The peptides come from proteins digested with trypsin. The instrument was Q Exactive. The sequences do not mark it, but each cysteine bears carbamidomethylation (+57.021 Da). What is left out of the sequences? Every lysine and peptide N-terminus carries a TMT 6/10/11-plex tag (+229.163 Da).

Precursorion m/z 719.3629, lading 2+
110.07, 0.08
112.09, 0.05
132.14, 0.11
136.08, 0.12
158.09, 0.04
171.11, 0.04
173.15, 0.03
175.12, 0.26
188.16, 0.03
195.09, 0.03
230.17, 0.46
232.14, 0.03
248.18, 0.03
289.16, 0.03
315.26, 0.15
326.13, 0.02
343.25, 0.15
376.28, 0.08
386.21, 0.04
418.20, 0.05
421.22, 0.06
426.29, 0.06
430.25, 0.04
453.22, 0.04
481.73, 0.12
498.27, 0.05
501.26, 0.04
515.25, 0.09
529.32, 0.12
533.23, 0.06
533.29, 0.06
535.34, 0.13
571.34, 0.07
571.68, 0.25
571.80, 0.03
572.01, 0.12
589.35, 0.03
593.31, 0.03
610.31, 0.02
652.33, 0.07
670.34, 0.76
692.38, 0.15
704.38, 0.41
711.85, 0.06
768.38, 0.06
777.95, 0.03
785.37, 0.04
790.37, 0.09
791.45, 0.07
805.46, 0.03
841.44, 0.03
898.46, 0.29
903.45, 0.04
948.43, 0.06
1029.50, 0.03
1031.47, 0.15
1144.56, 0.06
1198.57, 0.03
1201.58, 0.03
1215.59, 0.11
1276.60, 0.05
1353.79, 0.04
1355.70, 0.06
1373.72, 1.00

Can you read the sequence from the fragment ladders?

Neutral precursor mass: 1436.711 Da, from m/z 719.3629 at charge 2+.

y ladder, read from the C-terminal end, beginning with water plus a proton (19.018):
y1 175.12: +156.10 = R
y2 232.14: +57.02 = G
y? 533.29: +301.15 = a stretch that the mass alone does not identify
y? 670.34: +137.05 = H
y? 785.37: +115.03 = D
y? 948.43: +163.06 = Y
Delta (MH+ - last y): 489.29 = a gap that fits L/I + M(+15.99), or P + Y, after taking off the terminal +229.16 (order open)

The b ladder begins at 1.007 (a proton) and is read from the N-terminus:
b1 343.25: +342.24 = L/I with the terminal +229.16
b? 768.38: +425.13 = a stretch that the mass alone does not identify

Between the cleavages of b 343.25 and y 948.43, by the precursor mass: 147.05 = M(+15.99)

Result: LM(+15.99)YDH[gap 301.15]GR, incomplete where a mass is shown. Each L may be isoleucine.

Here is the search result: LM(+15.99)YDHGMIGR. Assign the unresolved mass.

GMI accounts for the 301.15 gap (calc. 301.146).
Total: 1436.711 Da calculated, 1436.711 Da from the precursor.

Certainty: 99%
Annotated peaks:
110.07	immonium H
112.09	immonium R-NH3
136.08	immonium Y
158.09	y1-NH3
175.12	y1
230.17	intact tag
232.14	y2
315.26	a1
326.13	internal HGM
343.25	b1
426.29	b2-CH4SO
453.22	b5(2+)
481.73	b6(2+)
533.29	y5
589.35	b3-CH4SO
670.34	y6
704.38	b4-CH4SO
768.38	b4
785.37	y7
841.44	b5-CH4SO
898.46	b6-CH4SO
948.43	y8
1029.50	b7-CH4SO
1031.47	y9-CH4SO